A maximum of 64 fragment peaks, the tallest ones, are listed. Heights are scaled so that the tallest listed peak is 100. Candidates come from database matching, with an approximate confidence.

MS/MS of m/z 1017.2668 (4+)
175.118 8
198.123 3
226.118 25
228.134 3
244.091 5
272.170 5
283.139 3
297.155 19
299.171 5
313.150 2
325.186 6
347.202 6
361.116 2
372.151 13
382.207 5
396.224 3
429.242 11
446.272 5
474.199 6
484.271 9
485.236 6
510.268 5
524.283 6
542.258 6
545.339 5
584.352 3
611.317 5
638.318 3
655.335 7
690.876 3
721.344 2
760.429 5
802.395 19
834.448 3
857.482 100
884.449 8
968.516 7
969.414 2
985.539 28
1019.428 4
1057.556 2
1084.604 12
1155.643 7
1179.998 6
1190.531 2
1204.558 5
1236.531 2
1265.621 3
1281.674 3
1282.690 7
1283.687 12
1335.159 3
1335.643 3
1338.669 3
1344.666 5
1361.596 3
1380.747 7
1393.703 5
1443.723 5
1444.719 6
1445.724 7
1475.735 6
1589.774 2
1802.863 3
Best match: NEQLGIQTPQGVQPVQPQTHMAMTAPQAVQPSQVVTAR
Confidence: 0.90
Elemental formula: C173H285N53O56S2 | Calculated mass: 4065.0524 Da | Precursor mass error: -3.5 ppm | Bonds covered: 18 of 37 | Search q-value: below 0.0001 | Measured neutral mass: 4065.038 Da | Residues whose order the peaks leave open: N1-E2, Q7-T8, P9-Q13, P14-A25, S32-Q33, T36-A37
Fragment ions:
175.118 8 y1
198.123 3 int PQ-CO
226.118 25 int PQ
228.134 3 int VQ
244.091 5 b2
272.170 5 ?
283.139 3 int PQG
297.155 19 int APQ
299.171 5 int QLG
313.150 2 int QPS
325.186 6 int VQP
347.202 6 y3
361.116 2 ?
372.151 13 b3
382.207 5 int PQGV
396.224 3 int PQAV
429.242 11 y8^2+
446.272 5 y4
474.199 6 ?
484.271 9 y9-H2O^2+
485.236 6 b4
510.268 5 int PQGVQ
524.283 6 int PQAVQ
542.258 6 b5
545.339 5 y5
584.352 3 ?
611.317 5 ?
638.318 3 b6-NH3
655.335 7 b6
690.876 3 y13^2+
721.344 2 ?
760.429 5 y7
802.395 19 ?
834.448 3 ?
857.482 100 y8
884.449 8 b8
968.516 7 y9-NH3
969.414 2 ?
985.539 28 y9
1019.428 4 ?
1057.556 2 ?
1084.604 12 y10
1155.643 7 y11
1179.998 6 ?
1190.531 2 ?
1204.558 5 ?
1236.531 2 ?
1265.621 3 ?
1281.674 3 ?
1282.690 7 ?
1283.687 12 y12
1335.159 3 ?
1335.643 3 ?
1338.669 3 ?
1344.666 5 ?
1361.596 3 ?
1380.747 7 y13
1393.703 5 b13
1443.723 5 ?
1444.719 6 ?
1445.724 7 ?
1475.735 6 ?
1589.774 2 ?
1802.863 3 ?

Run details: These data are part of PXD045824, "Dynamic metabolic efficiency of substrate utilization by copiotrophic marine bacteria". Species in the dataset: Alteromonas macleodii and Ruegeria pomeroyi DSS-3. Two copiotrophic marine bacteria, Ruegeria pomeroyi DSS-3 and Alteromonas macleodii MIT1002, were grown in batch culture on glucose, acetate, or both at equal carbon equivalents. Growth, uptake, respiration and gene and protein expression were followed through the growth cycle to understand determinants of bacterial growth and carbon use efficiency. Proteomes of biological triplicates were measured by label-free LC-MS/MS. Conditions of this sample: strain: DSS-3; material: cells; medium: acetate. Digestion was done with trypsin. Source instrument: Orbitrap Fusion.